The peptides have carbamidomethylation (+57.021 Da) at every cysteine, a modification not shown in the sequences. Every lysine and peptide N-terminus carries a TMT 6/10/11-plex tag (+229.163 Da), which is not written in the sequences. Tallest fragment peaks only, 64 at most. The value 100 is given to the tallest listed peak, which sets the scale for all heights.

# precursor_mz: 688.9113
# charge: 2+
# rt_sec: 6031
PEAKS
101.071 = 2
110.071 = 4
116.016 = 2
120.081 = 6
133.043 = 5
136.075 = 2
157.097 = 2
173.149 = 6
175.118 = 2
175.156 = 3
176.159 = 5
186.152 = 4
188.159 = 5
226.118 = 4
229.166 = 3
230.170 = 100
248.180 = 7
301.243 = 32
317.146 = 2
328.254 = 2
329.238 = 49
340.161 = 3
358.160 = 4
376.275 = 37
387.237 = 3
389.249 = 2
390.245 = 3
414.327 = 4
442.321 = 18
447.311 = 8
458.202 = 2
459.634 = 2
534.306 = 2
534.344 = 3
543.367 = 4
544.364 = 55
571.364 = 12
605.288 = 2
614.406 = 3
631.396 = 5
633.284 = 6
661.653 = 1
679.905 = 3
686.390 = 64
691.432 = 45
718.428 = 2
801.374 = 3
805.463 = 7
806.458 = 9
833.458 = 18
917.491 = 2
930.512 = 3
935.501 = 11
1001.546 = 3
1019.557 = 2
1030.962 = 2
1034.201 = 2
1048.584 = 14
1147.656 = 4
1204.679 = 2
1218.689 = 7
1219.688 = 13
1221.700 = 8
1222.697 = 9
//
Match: VIEDFPAK (99%)
Mods: only the fixed ones
Calculated mass: 1375.8117 Da
Precursor error: -2.6 ppm
Matched intensity: 77%
Bonds covered: 7 of 7
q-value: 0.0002
From protein: Sphingomyelin phosphodiesterase 4 (Smpd4, Q6ZPR5)
Protein's organism: Mus musculus
Residues the ladder does not order: none
Fragment assignments: 120.08: imm F, 230.17: tag ion, 301.24: a1, 329.24: b1, 358.16: int. IED, 376.28: y1, 414.33: a2, 442.32: b2, 447.31: y2, 543.37: a3, 544.36: y3, 571.36: b3, 679.91: p-H2O²⁺, 686.39: b4, 691.43: y4, 805.46: a5, 806.46: y5, 833.46: b5, 917.49: y6-H2O, 930.51: b6, 935.50: y6, 1001.55: b7, 1048.58: y7

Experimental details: The sample originates from Mus musculus. Conditions of this sample: material: primary lung fibroblasts; tmt channels: control, hypoosmotic, hyperosmotic, low temperature, high temperature (duplicates) mixed in one run. Digestion enzyme: trypsin. Fragment spectra were generated by HCD and measured on Q Exactive.